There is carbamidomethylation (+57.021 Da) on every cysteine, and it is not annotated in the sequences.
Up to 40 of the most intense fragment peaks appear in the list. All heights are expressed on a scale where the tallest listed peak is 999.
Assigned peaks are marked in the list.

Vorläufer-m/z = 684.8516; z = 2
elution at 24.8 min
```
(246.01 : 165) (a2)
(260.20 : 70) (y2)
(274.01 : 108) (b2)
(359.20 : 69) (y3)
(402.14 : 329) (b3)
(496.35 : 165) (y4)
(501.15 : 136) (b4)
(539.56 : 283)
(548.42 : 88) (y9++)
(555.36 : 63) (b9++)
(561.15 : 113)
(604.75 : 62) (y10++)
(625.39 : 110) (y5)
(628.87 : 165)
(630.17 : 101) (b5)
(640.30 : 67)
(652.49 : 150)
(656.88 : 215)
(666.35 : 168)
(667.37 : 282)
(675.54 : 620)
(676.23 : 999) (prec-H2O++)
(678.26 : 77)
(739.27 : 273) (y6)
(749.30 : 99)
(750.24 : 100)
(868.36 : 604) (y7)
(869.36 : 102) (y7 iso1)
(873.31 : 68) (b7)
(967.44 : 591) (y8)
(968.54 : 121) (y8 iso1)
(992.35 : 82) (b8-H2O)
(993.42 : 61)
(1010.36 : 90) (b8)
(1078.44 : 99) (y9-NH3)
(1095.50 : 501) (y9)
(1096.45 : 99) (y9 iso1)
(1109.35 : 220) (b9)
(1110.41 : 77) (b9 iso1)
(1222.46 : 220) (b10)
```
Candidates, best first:
1. CLQVENEHVLK | confident
Mods: only the fixed ones | Precursor mass error: +1.4 ppm | Bonds covered: 10 of 10 | Precursor neutral mass: 1367.689 Da | Residues whose order the peaks leave open: none

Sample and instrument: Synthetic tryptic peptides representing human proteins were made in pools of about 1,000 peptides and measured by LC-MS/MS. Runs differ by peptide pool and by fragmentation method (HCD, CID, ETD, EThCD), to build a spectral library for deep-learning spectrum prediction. Experimental condition: run type: standard; material: synthetic tryptic peptide pool. MS2 spectra: CID, acquired on Orbitrap Fusion ETD. Low-resolution MS/MS; allow 0.5 m/z on fragment masses. Source: synthetic peptides.